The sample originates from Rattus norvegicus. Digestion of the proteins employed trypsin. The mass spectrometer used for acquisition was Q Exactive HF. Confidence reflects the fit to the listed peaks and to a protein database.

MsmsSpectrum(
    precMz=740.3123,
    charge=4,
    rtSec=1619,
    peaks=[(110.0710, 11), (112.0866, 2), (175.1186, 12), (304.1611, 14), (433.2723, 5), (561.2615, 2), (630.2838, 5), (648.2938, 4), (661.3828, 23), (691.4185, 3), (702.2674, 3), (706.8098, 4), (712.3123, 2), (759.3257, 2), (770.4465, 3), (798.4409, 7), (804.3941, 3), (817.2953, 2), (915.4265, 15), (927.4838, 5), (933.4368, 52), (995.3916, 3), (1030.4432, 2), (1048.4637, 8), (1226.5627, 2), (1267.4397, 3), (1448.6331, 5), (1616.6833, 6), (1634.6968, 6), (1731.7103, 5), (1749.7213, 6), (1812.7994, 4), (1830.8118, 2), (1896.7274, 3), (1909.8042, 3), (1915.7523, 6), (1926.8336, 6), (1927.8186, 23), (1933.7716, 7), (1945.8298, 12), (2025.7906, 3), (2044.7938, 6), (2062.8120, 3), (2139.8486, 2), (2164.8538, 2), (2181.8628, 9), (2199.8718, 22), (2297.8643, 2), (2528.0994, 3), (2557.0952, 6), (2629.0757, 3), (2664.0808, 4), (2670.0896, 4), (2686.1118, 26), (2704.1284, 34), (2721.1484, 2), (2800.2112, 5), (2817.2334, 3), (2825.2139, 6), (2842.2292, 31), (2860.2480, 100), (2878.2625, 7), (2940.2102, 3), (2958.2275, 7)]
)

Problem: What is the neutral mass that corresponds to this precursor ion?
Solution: 2957.220 Da; that is (m/z − 1.00728) times 4.

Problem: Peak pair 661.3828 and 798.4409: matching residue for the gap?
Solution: The gap equals 137.0581 and corresponds to histidine (H), which has a residue mass of 137.0589.

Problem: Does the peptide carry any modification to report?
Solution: Yes. Modification entry: a TMTpro tag on the N-terminus and phosphorylation on S6.

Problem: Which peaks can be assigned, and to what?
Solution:
175.1186  y(1) +R
304.1611  y(2) +E
561.2615  y(4) +QE
648.2938  y(5) +S
804.3941  y(6) +R
933.4368  y(7) +E
1048.4637  y(8) +D
1448.6331  y(11) +RED
1634.6968  y(13) +AD
1749.7213  y(14) +D
2297.8643  y(18)
433.2723  b(1) +(+304.21)-Q
661.3828  b(3) +LD
798.4409  b(4) +H
927.4838  b(5) +E
2025.7906  b(14)
630.2838  y(5)-H2O
915.4265  y(7)-H2O
1030.4432  y(8)-H2O
1616.6833  y(13)-H2O
1731.7103  y(14)-H2O
1933.7716  y(16)-H3PO4
2062.8120  y(17)-H3PO4
2199.8718  y(18)-H3PO4
1226.5627  b(8)-H3PO4
706.8098  b(10)-H3PO4²⁺
1812.7994  b(13)-H3PO4
1927.8186  b(14)-H3PO4
2557.0952  b(19)-H3PO4
770.4465  a(4)
2958.2275  prec
110.0710  H immonium
112.0866  R-NH3 immonium

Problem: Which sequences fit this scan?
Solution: (+304.21)-QLDHES(+79.97)DDADREDDERSQEER (0.99)